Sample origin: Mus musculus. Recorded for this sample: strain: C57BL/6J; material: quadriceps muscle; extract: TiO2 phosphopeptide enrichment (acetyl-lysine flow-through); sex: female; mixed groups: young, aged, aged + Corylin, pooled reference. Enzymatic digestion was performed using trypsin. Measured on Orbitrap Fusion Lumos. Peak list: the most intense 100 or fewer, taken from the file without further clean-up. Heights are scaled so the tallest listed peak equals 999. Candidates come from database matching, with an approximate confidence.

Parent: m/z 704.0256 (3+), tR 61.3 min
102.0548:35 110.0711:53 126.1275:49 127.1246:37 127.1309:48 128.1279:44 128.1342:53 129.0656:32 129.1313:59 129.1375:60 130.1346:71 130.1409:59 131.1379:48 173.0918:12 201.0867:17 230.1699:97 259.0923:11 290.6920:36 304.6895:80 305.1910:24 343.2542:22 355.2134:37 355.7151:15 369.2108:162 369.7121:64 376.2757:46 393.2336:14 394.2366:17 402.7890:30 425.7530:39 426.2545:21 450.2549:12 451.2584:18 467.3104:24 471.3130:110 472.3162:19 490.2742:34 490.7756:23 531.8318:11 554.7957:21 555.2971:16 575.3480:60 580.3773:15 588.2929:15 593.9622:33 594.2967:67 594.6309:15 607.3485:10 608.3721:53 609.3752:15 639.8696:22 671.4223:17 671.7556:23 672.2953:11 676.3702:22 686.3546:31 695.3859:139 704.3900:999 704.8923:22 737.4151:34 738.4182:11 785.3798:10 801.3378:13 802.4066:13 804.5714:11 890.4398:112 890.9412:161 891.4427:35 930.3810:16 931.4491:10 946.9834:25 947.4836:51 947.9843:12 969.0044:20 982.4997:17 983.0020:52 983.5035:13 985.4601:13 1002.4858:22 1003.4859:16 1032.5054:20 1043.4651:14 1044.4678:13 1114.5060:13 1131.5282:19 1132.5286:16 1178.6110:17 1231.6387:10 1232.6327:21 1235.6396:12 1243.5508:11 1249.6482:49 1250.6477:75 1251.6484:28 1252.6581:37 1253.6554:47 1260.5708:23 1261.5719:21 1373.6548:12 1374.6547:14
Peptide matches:
1. (+229.16)-YRTSIEEK(+229.16)M(+15.99)T(+79.97)AAR [leaning]
Assigned peaks:
102.05	imm. E
126.13	reporter
127.12	reporter
127.13	reporter
128.13	reporter
128.13	reporter
129.13	reporter
129.14	reporter
130.13	reporter
130.14	reporter
131.14	reporter
230.17	whole tag
369.21	b4^2+
369.71	b4^2+ iso1
393.23	b1
425.75	b5^2+
426.25	b5^2+ iso1
490.27	b6^2+
490.78	b6^2+ iso1
554.80	b7^2+
555.30	b7^2+ iso1
737.42	b4
738.42	b4 iso1
1243.55	y8-NH3